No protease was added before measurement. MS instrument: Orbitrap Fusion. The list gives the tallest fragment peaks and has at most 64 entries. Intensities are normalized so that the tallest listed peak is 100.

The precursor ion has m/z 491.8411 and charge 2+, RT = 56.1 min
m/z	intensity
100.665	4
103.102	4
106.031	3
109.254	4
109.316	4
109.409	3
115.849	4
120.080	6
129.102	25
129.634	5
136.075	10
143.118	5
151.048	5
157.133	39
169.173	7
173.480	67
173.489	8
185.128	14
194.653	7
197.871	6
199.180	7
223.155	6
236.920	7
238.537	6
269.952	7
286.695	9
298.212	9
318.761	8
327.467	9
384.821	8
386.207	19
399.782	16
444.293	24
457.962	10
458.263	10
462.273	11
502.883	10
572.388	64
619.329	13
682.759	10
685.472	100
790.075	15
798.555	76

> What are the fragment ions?
685.472 → y6
798.555 → y7
572.388 → y5
157.133 → a2
444.293 → y4
399.782 → y7²⁺
185.128 → b2
286.695 → y5²⁺
298.212 → b3

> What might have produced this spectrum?
ALLLKIRGV
Posterior probability: 0.98

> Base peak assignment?
For m/z 685.472, the assignment is y6: the last 6 residues (LKIRGV), charge 1+.

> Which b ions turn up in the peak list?
b2 and b3.

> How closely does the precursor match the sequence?
Calculated m/z 491.8422 implies an error of -2.3 ppm.